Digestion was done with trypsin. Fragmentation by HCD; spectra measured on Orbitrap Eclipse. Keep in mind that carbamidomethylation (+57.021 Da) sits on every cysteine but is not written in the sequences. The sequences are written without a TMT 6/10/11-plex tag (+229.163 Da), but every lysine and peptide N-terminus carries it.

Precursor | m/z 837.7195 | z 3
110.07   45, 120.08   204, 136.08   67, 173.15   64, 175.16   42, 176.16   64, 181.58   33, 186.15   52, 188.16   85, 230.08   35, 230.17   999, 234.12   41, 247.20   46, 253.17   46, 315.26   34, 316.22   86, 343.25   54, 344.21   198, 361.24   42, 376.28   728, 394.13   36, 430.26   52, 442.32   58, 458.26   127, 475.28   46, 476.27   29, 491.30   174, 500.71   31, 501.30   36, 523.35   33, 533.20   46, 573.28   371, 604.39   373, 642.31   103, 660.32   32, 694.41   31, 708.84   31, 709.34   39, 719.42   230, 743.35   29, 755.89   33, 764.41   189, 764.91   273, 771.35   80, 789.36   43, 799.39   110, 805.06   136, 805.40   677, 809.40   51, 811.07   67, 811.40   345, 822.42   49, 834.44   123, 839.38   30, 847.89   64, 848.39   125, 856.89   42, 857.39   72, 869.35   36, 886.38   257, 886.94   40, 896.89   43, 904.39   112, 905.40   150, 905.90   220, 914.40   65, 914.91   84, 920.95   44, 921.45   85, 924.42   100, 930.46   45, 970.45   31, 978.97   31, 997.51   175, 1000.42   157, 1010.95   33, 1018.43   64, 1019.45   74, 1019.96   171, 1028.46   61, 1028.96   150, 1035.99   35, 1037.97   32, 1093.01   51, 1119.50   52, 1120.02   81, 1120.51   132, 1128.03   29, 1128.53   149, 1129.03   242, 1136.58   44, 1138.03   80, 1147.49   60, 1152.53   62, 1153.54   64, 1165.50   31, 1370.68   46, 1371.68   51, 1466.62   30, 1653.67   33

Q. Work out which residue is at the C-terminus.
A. Lysine, symbol K.

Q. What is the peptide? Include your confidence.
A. NNDS(ph)EDNFLRYDDIDK
Reliability: 0.99

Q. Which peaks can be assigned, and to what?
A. immonium F (120.08), immonium Y (136.08), internal-ND (230.08), whole tag (230.17), a1 (316.22), b1 (344.21), y1 (376.28), internal-YDD (394.13), a2 (430.26), b2 (458.26), y2 (491.30), b3 (573.28), y3 (604.39), b4-H3PO4 (642.31), b10-H3PO4++ (708.84), b10-H3PO4++ isotope (709.34), y4 (719.42), y10-NH3++ (755.89), y10++ (764.41), y10++ isotope (764.91), b5-H3PO4 (771.35), prec-H3PO4+++ (805.06), y5 (834.44), b12-H3PO4++ (847.89), b12-H3PO4++ isotope (848.39), b6-H3PO4 (886.38), b13-H3PO4++ (905.40), b13-H3PO4++ isotope (905.90), y13-H3PO4++ (920.95), y13-H3PO4++ isotope (921.45), y6 (997.51), b7-H3PO4 (1000.42), b15-H3PO4++ (1019.45), b15-H3PO4++ isotope (1019.96), y7-NH3 (1136.58), b8-H3PO4 (1147.49)